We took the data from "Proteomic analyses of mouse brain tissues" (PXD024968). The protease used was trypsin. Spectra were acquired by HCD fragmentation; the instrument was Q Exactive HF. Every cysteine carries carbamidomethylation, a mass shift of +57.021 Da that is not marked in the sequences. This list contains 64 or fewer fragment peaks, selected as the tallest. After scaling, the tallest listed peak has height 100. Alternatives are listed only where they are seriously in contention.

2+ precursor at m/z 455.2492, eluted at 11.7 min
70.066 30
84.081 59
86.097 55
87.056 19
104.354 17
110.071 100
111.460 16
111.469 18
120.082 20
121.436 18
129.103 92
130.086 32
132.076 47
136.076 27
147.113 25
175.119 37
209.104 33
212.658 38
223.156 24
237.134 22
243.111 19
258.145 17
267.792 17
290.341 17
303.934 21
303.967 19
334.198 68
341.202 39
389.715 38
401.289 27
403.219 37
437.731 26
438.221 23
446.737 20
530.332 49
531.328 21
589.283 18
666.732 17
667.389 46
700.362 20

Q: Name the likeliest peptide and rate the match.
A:
1) NQHEIIR - 0.95

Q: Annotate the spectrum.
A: 175.119 -> y1; 401.289 -> y3; 530.332 -> y4; 667.389 -> y5; 334.198 -> y5^2; 243.111 -> b2; 389.715 -> y6-17^2; 87.056 -> a1; 446.737 -> precursor-17^2; 86.097 -> imm. L/I; 110.071 -> imm. H

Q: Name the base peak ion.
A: The m/z 110.071 peak is imm. H, meaning the immonium ion of histidine.